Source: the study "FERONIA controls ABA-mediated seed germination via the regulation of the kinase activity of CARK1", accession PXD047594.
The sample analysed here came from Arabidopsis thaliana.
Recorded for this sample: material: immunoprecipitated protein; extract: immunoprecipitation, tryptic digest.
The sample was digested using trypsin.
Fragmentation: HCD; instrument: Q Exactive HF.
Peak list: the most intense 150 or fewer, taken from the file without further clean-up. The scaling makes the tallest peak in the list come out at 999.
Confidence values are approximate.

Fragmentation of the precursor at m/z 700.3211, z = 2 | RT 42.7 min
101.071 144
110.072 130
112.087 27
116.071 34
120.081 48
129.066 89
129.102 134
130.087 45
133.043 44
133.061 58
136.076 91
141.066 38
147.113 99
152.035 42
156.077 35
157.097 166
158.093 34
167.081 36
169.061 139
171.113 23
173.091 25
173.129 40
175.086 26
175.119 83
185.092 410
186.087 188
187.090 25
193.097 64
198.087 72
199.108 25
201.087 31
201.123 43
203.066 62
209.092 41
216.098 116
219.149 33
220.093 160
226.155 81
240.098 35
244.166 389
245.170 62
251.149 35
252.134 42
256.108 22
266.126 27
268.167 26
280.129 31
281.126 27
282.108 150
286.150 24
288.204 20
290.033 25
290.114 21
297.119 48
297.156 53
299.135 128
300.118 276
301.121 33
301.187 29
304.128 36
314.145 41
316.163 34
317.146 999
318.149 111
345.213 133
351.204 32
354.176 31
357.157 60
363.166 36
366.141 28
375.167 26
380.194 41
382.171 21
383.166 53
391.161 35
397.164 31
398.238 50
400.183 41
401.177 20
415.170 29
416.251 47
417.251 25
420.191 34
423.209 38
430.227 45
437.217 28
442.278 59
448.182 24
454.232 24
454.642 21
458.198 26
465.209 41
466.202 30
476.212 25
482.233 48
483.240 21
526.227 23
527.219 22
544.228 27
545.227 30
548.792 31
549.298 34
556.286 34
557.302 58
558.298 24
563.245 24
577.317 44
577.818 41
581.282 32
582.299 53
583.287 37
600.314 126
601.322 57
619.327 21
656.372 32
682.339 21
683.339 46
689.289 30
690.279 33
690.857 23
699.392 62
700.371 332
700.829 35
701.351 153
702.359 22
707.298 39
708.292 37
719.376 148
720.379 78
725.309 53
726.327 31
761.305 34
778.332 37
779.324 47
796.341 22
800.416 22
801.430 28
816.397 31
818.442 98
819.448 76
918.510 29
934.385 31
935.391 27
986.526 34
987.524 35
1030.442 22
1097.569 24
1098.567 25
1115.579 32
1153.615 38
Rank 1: TNTTGSYASSLPSN - 0.90
Modifications: none; Calculated monoisotopic mass: 1398.6263 Da; Matched intensity: 25%; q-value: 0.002; Observed mass: 1398.628 Da; Order not fixed by the main ion series: T1-N2, T4-Y7, L11-P12
Ion assignments:
y1	133.061
Imm-Y	136.076
b2-18	198.087
y2-17	203.066
b2	216.098
y2	220.093
b3-18	299.135
b3-17	300.118
b3-17+i	301.121
b3	317.146
b3+i	318.149
b4-18	400.183
y4	430.227
b7-18	707.298
b7	725.309
b8-18	778.332
b8-17	779.324
b8	796.341